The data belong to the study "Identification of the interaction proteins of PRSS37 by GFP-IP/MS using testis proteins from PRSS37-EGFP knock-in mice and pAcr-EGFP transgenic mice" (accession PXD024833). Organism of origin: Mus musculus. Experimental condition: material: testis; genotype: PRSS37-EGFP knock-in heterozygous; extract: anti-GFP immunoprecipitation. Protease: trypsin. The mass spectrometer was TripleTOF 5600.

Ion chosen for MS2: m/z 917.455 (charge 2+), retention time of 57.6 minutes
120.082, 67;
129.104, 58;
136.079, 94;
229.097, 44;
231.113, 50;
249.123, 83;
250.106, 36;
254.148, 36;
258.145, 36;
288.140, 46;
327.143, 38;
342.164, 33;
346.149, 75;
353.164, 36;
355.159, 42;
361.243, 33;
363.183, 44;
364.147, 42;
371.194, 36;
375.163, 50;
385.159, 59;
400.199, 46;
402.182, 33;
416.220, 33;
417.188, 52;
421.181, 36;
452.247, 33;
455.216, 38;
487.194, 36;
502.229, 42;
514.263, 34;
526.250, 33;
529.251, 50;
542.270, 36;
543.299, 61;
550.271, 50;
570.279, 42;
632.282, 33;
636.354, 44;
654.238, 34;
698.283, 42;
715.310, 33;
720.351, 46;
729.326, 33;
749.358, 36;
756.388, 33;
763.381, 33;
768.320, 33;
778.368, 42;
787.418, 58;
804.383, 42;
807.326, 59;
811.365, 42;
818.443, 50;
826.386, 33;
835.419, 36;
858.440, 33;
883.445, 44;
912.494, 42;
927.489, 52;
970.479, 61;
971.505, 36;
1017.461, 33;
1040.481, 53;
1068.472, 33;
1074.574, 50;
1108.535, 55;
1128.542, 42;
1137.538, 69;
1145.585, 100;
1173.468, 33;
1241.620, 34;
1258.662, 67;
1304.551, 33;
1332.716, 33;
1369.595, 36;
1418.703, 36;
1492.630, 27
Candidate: TSVQC[+57.0215]IAFQYSTSLTK
Probability: 0.90
Modified residues: carbamidomethylation on C5
Elemental formula: C80H128N20O27S
Intensity explained: 16%
Bonds covered: 6 of 15
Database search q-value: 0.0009
Protein: Protein NEDD1 (Nedd1, P33215)
Taxon: Mus musculus
Neutral mass: 1832.895 Da
Order not fixed by the main ion series: T1-Q4, A7-F8, Q9-Y10, S11-S13, L14-K16
What each peak is:
  120.082 F immonium
  361.243 y3
  416.220 b4
  636.354 y6
  927.489 y8
  1128.542 y10-NH3
  1145.585 y10
  1241.620 y11-NH3
  1258.662 y11
  1369.595 b12-NH3
  1418.703 y12